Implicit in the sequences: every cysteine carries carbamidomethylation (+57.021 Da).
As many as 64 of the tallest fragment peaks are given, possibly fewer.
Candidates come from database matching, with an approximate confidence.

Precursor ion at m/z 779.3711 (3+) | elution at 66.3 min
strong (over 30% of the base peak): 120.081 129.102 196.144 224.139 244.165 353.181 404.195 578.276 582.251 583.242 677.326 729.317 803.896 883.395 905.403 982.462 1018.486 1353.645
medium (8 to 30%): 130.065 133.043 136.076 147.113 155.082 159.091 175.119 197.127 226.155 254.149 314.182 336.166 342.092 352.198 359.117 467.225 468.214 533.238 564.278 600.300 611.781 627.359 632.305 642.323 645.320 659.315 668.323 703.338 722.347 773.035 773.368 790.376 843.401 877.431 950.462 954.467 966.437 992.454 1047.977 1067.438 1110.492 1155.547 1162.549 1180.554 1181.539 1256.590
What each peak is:
m/z 120.081: immonium F
m/z 129.102: y1-H2O
m/z 133.043: immonium C(cam)
m/z 147.113: y1
m/z 155.082: internal PG
m/z 197.127: a2
m/z 226.155: y2-H2O
m/z 244.165: y2
m/z 254.149: internal PGV
m/z 336.166: internal PTH
m/z 352.198: internal THL
m/z 353.181: b3
m/z 359.117: internal QDD
m/z 404.195: y3
m/z 467.225: internal THLD
m/z 533.238: y4
m/z 564.278: internal PTHLD
m/z 578.276: y10(2+)
m/z 632.305: y5
m/z 668.323: y12-H2O(2+)
m/z 677.326: y12(2+)
m/z 703.338: y6
m/z 773.368: parent-H2O(3+)
m/z 790.376: y7
m/z 803.896: y15(2+)
m/z 877.431: y16(2+)
m/z 905.403: y8
m/z 992.454: y18(2+)
m/z 1018.486: y9
m/z 1047.977: y19-NH3(2+)
m/z 1155.547: y10
m/z 1181.539: b11
m/z 1256.590: y11
m/z 1353.645: y12
Peptide call: (pyro)-QIQDDFPGVPTHLDSAVECPK
Match confidence: probable, 90%
Mods: cyclisation to pyroglutamate on the N-terminus
Intensity explained: 60%
Cleavages seen: 15 of 20
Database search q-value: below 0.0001
Measured neutral mass: 2335.091 Da
Order not shown by the fragments: Q1-Q3, P7-V9

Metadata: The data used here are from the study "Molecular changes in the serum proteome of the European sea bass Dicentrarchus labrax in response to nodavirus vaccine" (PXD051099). Sample species: Dicentrarchus labrax. Sample conditions: material: blood serum. The sample was digested using trypsin. Measured on Orbitrap Exploris 480.